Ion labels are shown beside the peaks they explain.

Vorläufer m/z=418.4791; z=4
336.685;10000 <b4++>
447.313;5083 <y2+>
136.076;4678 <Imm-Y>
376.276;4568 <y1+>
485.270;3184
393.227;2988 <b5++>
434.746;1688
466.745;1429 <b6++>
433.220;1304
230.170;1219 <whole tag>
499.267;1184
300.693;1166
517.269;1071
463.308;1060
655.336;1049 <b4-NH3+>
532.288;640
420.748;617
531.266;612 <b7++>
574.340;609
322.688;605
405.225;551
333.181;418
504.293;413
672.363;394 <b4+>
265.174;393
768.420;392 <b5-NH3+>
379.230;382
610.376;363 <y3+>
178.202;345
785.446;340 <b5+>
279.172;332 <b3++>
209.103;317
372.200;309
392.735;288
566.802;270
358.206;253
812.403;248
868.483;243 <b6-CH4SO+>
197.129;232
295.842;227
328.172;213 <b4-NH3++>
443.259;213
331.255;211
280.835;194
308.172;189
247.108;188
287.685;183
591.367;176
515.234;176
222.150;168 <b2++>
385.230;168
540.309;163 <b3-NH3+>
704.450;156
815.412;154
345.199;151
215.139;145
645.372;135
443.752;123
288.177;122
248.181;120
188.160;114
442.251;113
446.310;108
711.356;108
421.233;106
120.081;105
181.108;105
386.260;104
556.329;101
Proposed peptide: [+229.1629]-GRNDLM[+15.9949]EYAK[+229.1629] 0.99
Chemical formula: C66[13C]8H121N17[15N]2O22S
Cleavages seen: 8 of 9
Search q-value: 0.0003
Organism: Mus musculus
Neutral mass: 1669.887 Da
Residues the ladder does not order: G1-R2

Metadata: The sample material stems from Mus musculus. Sample details: run type: fraction series; material: liver; genotype: Hlcs floxed; time: 24 h fasted; tmt mix: eGFP-injected control and iCre-injected Hlcs liver knockout; fraction: 15. Digestion protease: trypsin. Setup: Orbitrap Fusion Lumos, HCD.